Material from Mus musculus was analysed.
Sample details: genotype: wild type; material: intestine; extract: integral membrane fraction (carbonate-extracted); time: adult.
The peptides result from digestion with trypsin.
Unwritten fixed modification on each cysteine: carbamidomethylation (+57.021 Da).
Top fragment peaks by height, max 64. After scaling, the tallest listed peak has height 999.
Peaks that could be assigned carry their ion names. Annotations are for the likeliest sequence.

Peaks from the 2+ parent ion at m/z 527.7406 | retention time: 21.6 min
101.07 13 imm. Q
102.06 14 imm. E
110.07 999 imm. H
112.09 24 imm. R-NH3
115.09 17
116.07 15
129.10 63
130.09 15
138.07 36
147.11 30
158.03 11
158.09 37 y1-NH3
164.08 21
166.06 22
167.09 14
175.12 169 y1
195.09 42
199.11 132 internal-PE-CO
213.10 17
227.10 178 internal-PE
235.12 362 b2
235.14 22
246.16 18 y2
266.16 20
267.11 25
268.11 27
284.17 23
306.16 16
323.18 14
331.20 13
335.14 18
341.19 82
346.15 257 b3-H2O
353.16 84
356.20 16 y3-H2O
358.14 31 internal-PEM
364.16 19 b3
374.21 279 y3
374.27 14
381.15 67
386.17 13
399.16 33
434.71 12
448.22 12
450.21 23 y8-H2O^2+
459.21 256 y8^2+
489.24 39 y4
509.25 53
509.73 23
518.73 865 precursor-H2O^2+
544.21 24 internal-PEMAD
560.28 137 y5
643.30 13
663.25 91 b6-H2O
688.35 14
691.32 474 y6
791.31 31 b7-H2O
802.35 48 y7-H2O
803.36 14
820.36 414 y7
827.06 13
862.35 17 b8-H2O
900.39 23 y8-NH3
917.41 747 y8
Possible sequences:
#1 HPEMADQAR (99%)
Mass error: +0.4 ppm; Share of listed intensity explained: 86%; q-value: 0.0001